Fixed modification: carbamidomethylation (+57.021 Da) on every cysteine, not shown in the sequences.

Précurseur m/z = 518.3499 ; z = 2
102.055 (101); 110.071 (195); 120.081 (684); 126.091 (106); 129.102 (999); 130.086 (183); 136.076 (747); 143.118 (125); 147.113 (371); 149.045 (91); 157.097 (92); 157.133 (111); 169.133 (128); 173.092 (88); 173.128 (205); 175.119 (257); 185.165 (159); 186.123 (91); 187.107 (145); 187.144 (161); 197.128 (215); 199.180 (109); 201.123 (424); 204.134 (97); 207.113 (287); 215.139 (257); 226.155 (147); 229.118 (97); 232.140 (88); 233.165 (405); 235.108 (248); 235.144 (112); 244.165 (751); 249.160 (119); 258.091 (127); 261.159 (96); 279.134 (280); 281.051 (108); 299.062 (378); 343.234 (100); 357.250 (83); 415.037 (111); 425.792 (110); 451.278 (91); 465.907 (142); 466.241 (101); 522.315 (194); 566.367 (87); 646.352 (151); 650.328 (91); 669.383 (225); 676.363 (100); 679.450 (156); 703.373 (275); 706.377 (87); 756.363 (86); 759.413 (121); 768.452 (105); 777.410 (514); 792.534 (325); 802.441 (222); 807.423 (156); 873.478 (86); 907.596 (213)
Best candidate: KGPAVLILPK
ID confidence: very strong, 99%
Modified residues: none; Error: +0.0 ppm; Share of listed intensity explained: 26%; Bonds covered: 6 of 9; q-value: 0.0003; Residues the ladder does not order: P3-L6
Assigned peaks: 147.113 (y1) | 244.165 (y2) | 357.250 (y3) | 425.792 (y8++) | 907.596 (y9) | 186.123 (b2) | 566.367 (b6) | 679.450 (b7) | 792.534 (b8) | 129.102 (y1-H2O) | 130.086 (y1-NH3) | 226.155 (y2-H2O)

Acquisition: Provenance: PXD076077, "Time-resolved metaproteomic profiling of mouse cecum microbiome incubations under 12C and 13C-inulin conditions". Protease for the digest: trypsin. Acquisition: HCD on Orbitrap Fusion.